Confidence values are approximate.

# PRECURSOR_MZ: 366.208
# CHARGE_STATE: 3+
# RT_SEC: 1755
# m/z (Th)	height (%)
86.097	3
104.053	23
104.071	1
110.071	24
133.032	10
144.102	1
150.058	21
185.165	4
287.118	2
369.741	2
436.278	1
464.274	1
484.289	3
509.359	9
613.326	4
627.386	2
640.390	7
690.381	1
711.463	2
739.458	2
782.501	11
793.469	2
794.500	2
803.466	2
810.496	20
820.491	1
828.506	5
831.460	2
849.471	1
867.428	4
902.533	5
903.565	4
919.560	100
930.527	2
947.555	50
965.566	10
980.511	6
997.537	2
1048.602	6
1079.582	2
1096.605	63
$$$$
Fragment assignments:
150.058,y1 +M
287.118,y2 +H
613.326,y5 +RVA
997.537,y8 +IRD
484.289,b4
640.390,b5 +R
739.458,b6 +V
810.496,b7 +A
947.555,b8 +H
867.428,y7-NH3
980.511,y8-NH3
793.469,b7-NH3
930.527,b8-NH3
185.165,a2
711.463,a6
782.501,a7
919.560,a8
1096.605,precursor
464.274,int RVAH
86.097,immonium L/I
104.053,immonium M
110.071,immonium H
Suggested sequence: VIRDRVAHM - 99%
Modifications: none | Monoisotopic mass: 1095.5971 Da | Explained intensity: 84% | Organism: Homo sapiens | Residues the ladder does not order: I2-D4

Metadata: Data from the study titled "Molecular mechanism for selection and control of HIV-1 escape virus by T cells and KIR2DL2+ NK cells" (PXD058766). Species listed for the study: Homo sapiens and Human immunodeficiency virus 1. These are peptides measured without any protease digest. The data come from Q Exactive HF.